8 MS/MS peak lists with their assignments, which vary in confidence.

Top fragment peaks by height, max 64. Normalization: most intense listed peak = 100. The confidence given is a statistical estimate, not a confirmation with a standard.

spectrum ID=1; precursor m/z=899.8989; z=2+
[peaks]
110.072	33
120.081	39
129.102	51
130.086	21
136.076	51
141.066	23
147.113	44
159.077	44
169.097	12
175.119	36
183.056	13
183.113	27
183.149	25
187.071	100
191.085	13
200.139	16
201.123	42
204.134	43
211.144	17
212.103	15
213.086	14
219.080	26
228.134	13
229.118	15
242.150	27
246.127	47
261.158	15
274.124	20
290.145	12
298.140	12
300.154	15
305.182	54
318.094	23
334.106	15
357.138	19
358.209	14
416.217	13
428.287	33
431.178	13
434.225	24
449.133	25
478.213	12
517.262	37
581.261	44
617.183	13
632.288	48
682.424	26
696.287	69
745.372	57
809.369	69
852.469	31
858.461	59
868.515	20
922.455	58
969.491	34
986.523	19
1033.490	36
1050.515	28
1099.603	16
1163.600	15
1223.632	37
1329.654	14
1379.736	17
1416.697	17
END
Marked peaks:
- 147.113: y1 +K
- 204.134: y2 +G
- 305.182: y3 +T
- 434.225: y4 +E
- 581.261: y5 +M[Oxidation]
- 696.287: y6 +D
- 809.369: y7 +L
- 922.455: y8 +L
- 1050.515: y9 +Q
- 1163.600: y10 +L
- 187.071: b2 +GE
- 129.102: y1-H2O
- 130.086: y1-NH3
- 416.217: y4-H2O
- 517.262: y5-CH4SO
- 632.288: y6-CH4SO
- 745.372: y7-CH4SO
- 858.461: y8-CH4SO
- 1033.490: y9-NH3
- 1099.603: y10-CH4SO
- 1329.654: y12-CH4SO
- 617.183: b6-H2O
- 159.077: a2
- 318.094: internal SDD
- 334.106: internal MSD
- 431.178: internal SDDL
- 449.133: internal MSDD
Possible sequences:
1. GEMSDDLQLLDM[Oxidation]ETGK picked at isotope +1	0.99

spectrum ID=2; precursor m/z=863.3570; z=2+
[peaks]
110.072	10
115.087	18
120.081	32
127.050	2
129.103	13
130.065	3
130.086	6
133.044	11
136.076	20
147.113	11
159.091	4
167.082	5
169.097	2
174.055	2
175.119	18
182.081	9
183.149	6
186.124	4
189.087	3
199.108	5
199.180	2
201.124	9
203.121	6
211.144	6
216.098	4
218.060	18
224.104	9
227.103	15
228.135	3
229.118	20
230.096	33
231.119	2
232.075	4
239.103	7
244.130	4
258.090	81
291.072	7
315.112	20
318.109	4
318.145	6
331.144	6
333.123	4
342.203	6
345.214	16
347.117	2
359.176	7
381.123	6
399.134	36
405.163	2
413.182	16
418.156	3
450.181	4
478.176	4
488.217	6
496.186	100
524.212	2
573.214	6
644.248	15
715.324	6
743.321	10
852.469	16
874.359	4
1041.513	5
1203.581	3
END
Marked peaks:
- 182.081: y1 +Y
- 239.103: y2 +G
- 399.134: y3 +C[Carbamidomethyl]
- 496.186: y4 +P
- 231.119: b2 +MV
- 359.176: b3 +Q
- 488.217: b4 +E
- 381.123: y3-H2O
- 478.176: y4-H2O
- 203.121: a2
- 315.112: internal PC[Carbamidomethyl]G
- 331.144: internal C[Carbamidomethyl]AV
- 413.182: internal PEW
- 418.156: internal WC[Carbamidomethyl]A
- 573.214: internal PEWC[Carbamidomethyl]
- 644.248: internal PEWC[Carbamidomethyl]A
- 743.321: internal PEWC[Carbamidomethyl]AV
- 133.044: immonium C(cam)
- 136.076: immonium Y
- 159.091: immonium W
Possible sequences:
1. MVQEPEWC[Carbamidomethyl]AVPC[Carbamidomethyl]GY	0.99

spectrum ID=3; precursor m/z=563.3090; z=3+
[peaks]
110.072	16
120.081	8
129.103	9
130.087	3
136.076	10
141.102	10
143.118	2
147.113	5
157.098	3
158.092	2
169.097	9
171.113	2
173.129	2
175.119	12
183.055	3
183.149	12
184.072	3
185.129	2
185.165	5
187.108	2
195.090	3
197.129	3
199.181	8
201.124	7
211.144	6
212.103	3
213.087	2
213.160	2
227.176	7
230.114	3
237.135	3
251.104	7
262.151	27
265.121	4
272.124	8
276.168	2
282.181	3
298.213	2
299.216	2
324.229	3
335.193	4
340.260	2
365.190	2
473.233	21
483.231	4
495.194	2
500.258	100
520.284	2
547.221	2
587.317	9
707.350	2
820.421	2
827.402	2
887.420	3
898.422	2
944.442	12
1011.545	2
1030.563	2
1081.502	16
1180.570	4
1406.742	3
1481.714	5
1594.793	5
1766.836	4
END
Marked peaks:
- 175.119: y1 +R
- 262.151: y2 +S
- 587.317: y5 +IPD
- 887.420: y9
- 944.442: y10 +G
- 1081.502: y11 +H
- 1180.570: y12 +V
- 1406.742: y14 +II
- 169.097: b2 +AP
- 282.181: b3 +I
- 158.092: y1-NH3
- 141.102: a2
- 324.229: internal PII
- 340.260: internal III
- 110.072: immonium H
Possible sequences:
1. APIIIVHGGAGDIPDSR	0.99
From protein: Probable isoaspartyl peptidase/L-asparaginase GA20639 isoform X1 (LOC118264072, A0A9R0EGU7)
Location: 50-66

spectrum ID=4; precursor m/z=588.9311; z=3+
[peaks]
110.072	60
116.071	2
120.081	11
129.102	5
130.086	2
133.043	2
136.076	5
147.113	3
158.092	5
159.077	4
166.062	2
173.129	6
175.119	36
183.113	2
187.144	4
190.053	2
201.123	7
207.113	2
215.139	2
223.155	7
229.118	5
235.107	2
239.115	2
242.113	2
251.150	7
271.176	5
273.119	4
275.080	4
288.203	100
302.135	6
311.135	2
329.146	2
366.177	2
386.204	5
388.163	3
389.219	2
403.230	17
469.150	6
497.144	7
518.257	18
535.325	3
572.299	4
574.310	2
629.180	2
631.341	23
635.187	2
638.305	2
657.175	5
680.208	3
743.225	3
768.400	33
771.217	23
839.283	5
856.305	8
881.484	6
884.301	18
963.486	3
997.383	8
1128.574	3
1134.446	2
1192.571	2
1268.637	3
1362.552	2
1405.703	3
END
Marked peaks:
- 175.119: y1 +R
- 403.230: y3 +ID
- 518.257: y4 +D
- 631.341: y5 +I
- 768.400: y6 +H
- 881.484: y7 +L
- 1268.637: y10 +C[Carbamidomethyl]NI
- 1405.703: y11 +H
- 497.144: b4
- 657.175: b5 +C[Carbamidomethyl]
- 771.217: b6 +N
- 884.301: b7 +I
- 997.383: b8 +L
- 1134.446: b9 +H
- 1362.552: b11 +ID
- 158.092: y1-NH3
- 273.119: y2-NH3
- 386.204: y3-NH3
- 469.150: a4
- 629.180: a5
- 743.225: a6
- 856.305: a7
- 201.123: internal ID-CO
- 223.155: internal LH-CO
- 229.118: internal ID
- 239.115: internal TH
- 251.150: internal LH
- 275.080: internal C[Carbamidomethyl]N
- 366.177: internal HID
- 388.163: internal C[Carbamidomethyl]NI
- 110.072: immonium H
- 133.043: immonium C(cam)
Possible sequences:
1. C[Pyro-carbamidomethyl]DTHC[Carbamidomethyl]NILHIDIDR	0.70
2. another sequence or form	0.30

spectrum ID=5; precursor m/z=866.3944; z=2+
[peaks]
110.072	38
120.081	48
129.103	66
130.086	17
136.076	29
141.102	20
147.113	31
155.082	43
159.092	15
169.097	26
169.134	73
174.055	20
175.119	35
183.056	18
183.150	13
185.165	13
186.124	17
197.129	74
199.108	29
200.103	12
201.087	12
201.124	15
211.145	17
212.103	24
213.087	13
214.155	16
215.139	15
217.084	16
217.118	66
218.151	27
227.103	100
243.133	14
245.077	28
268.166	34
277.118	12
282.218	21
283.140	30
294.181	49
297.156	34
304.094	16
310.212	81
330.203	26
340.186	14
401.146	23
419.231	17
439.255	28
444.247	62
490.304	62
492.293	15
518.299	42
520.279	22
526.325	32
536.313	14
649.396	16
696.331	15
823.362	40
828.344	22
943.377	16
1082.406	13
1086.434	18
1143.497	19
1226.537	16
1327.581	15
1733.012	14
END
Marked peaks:
- 175.119: y1 +R
- 828.344: y6
- 943.377: y7 +D
- 1143.497: y9 +SL
- 155.082: b2 +PG
- 268.166: b3 +L
- 1226.537: y10-CH4SO
- 1327.581: y11-CH4SO
- 120.081: immonium F
Possible sequences:
1. PGLATM[Oxidation]SLDNMFC[Carbamidomethyl]TR picked at isotope +2	0.40
2. PGIATM[Oxidation]SLDNMFC[Carbamidomethyl]TR picked at isotope +2	0.40
3. another sequence or form	0.20

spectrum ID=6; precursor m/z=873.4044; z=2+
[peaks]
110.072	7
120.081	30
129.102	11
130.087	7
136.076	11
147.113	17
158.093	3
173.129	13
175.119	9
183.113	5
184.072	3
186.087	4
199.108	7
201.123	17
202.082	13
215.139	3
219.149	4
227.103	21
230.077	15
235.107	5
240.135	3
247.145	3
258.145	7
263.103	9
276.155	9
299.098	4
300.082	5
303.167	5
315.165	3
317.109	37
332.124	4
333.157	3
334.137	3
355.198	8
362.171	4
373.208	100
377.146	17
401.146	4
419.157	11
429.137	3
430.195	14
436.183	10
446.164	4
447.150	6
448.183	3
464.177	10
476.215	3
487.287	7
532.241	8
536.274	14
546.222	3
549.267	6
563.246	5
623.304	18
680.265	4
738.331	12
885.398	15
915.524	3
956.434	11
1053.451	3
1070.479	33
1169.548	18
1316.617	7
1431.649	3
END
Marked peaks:
- 147.113: y1 +K
- 276.155: y2 +E
- 373.208: y3 +P
- 536.274: y4 +Y
- 623.304: y5 +S
- 738.331: y6 +N[Deamidated]
- 885.398: y7 +F
- 956.434: y8 +A
- 1070.479: y9 +N
- 1169.548: y10 +V
- 1316.617: y11 +F
- 1431.649: y12 +D
- 201.123: b2 +IS
- 315.165: b3 +N
- 430.195: b4 +D
- 129.102: y1-H2O
- 130.087: y1-NH3
- 258.145: y2-H2O
- 355.198: y3-H2O
- 1053.451: y9-NH3
- 183.113: b2-H2O
- 173.129: a2
- 158.093: internal NA-CO
- 184.072: internal SN-H2O
- 186.087: internal NA
- 199.108: internal PE-CO
- 202.082: internal SN
- 219.149: internal FV-CO
- 227.103: internal PE
- 230.077: internal ND
- 235.107: internal DF-CO
- 247.145: internal FV
- 263.103: internal DF
- 299.098: internal SND-H2O
- 317.109: internal SND
- 333.157: internal NAF
- 334.137: internal AFN[Deamidated]
- 362.171: internal DFV
- 377.146: internal NDF
- 448.183: internal NAFN[Deamidated]
- 464.177: internal SNDF
- 476.215: internal NDFV
- 120.081: immonium F
- 136.076: immonium Y
Possible sequences:
1. ISNDFVNAFN[Deamidated]SYPEK	0.99

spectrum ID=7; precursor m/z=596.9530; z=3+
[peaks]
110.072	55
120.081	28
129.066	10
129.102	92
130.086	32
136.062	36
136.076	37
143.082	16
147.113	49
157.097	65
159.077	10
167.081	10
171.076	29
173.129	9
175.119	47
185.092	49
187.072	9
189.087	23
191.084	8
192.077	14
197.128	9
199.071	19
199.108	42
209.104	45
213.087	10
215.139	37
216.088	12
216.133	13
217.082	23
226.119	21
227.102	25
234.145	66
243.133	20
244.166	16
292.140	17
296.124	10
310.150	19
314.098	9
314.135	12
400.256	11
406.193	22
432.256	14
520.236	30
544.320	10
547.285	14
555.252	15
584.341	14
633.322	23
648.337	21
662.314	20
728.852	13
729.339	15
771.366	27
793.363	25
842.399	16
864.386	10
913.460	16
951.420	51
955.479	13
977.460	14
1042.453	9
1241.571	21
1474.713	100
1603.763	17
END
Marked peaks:
- 147.113: y1 +K
- 234.145: y2 +S
- 406.193: y4 +GD
- 520.236: y5 +N
- 633.322: y6 +L
- 1474.713: y14
- 1603.763: y15 +E
- 185.092: b2 +SP
- 314.135: b3 +E
- 1042.453: b10
- 129.102: y1-H2O
- 130.086: y1-NH3
- 216.133: y2-H2O
- 728.852: y14-H2O++
- 842.399: y16-NH3++
- 167.081: b2-H2O
- 296.124: b3-H2O
- 157.097: a2
- 555.252: internal PARDD
Possible sequences:
1. SPEPARDDSSLLNGDSK picked at isotope +1	0.99

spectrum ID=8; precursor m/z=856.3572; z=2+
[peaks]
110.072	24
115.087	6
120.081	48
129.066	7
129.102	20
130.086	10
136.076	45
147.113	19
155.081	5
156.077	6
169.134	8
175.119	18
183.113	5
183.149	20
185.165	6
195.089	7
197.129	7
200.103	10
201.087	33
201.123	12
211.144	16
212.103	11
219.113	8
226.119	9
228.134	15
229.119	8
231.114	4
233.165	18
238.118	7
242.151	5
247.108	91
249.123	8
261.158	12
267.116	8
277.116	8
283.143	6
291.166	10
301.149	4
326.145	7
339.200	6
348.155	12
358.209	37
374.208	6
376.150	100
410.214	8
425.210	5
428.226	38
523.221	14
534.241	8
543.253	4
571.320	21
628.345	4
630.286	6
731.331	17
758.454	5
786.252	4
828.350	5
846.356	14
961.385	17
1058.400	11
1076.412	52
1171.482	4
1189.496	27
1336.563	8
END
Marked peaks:
- 147.113: y1 +K
- 291.166: y3 +GS
- 428.226: y4 +H
- 543.253: y5 +D
- 630.286: y6 +S
- 731.331: y7 +T
- 846.356: y8 +D
- 961.385: y9 +D
- 1076.412: y10 +D
- 1189.496: y11 +I
- 1336.563: y12 +F
- 247.108: b2 +[Formyl]-FA
- 376.150: b3 +E
- 523.221: b4 +F
- 129.102: y1-H2O
- 130.086: y1-NH3
- 410.214: y4-H2O
- 828.350: y8-H2O
- 1058.400: y10-H2O
- 1171.482: y11-H2O
- 219.113: a2
- 348.155: a3
- 195.089: internal HG
- 201.087: internal AE
- 201.123: internal ID-CO
- 229.119: internal ID
- 233.165: internal FI-CO
- 249.123: internal EF-CO
- 261.158: internal FI
- 277.116: internal EF
- 110.072: immonium H
- 120.081: immonium F
Possible sequences:
1. [Formyl]-FAEFIDDDTSDHGSK	0.85
2. another sequence or form	0.15
From protein: Replication factor C subunit 1 (LOC118262427, A0A9R0EEX3)
Location: 311-325

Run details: The study covers Spodoptera frugiperda and Trichoplusia ni. Peptides were generated by digestion with trypsin. Multiply charged fragments may be listed at their singly charged m/z, since the data were charge-deconvoluted.